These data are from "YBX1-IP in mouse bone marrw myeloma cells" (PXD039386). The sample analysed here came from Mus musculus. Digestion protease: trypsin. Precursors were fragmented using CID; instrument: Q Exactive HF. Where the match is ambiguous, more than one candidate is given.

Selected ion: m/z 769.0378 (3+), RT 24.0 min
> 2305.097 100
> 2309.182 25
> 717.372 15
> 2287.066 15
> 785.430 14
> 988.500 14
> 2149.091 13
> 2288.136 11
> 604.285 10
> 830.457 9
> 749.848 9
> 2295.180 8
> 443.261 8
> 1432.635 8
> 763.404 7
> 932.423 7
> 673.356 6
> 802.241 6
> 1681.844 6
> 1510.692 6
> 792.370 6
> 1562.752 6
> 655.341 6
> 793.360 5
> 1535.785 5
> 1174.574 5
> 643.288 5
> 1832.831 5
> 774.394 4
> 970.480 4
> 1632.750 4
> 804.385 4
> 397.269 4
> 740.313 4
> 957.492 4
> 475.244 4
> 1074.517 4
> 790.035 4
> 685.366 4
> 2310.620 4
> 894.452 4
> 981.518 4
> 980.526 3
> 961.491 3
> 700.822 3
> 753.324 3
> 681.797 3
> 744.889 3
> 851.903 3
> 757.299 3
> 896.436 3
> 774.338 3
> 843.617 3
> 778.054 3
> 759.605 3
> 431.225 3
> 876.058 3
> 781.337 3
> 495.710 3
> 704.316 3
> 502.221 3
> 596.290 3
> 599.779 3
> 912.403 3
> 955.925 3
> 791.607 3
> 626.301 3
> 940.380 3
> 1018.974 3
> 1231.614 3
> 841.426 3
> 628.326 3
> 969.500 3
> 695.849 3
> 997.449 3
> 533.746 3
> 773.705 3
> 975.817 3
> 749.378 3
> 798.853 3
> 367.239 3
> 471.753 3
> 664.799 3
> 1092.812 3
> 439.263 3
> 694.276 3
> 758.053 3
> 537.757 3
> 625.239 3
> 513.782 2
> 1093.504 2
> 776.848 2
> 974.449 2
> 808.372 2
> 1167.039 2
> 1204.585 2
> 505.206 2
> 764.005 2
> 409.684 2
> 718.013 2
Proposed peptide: KNSITEISDNEDELLEYHR, 0.99
PTMs: none
Elemental formula: C97H153N27O38
Calculated mass: 2304.0870 Da
Precursor mass error: +2.0 ppm
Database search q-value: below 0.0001
From protein: Pleckstrin homology-like domain family B member 1 (Phldb1, Q6PDH0)
Residues: 578-596
Precursor neutral mass: 2304.092 Da
Residues whose order the peaks leave open: K1-I4, T5-E6, I7-S8, N10-E11, D12-E13, H18-R19
Assignments:
475.244,y3
604.285,y4
717.372,y5
830.457,y6
1074.517,y8
537.757,y8++
1432.635,y11
1632.750,y13
443.261,b4
673.356,b6
988.500,b9
997.449,b17++
808.372,y13-NH3++
655.341,b6-H2O
970.480,b9-H2O
664.799,b12-H2O++
2305.097,p